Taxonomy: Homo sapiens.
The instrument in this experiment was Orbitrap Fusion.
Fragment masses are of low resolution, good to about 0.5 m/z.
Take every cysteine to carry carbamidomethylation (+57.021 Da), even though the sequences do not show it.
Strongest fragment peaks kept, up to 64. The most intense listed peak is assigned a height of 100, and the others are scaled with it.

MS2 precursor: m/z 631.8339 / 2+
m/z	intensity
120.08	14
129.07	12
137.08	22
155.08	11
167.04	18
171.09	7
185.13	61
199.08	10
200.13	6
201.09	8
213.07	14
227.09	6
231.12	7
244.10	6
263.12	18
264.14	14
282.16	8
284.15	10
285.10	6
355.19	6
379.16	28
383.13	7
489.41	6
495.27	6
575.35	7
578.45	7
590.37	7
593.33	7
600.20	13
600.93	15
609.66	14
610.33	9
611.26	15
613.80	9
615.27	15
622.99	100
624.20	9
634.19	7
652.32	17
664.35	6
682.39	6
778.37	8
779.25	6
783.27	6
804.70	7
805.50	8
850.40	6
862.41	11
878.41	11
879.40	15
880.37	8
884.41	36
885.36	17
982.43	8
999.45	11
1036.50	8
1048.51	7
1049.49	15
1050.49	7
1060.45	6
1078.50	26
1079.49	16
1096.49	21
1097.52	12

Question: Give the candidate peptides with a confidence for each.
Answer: R(+10)PDTTAPLTDR(+10)
ID confidence: 0.99

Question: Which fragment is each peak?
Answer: 185.13 y1 | 611.26 y5 | 682.39 y6 | 783.27 y7 | 884.41 y8 | 999.45 y9 | 1096.49 y10 | 264.14 b2 | 379.16 b3 | 652.32 b6 | 862.41 b8 | 1078.50 b10 | 167.04 y1-H2O | 593.33 y5-H2O | 664.35 y6-H2O | 982.43 y9-NH3 | 634.19 b6-H2O | 1060.45 b10-H2O | 282.16 y2-H2O or b5-H2O++ | 622.99 prec-H2O++ | 885.36 y8 iso1 | 1097.52 y10 iso1

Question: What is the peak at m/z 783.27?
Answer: m/z 783.27 is due to y7, that is, the last 7 residues (TAPLTDR), charge 1+.

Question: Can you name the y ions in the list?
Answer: y1, y5, y6, y7, y8, y9 and y10.

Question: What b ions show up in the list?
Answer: b2, b3, b6, b8 and b10.

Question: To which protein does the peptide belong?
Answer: Conserved oligomeric Golgi complex subunit 3 (COG3, Q96JB2), residues 28 to 38.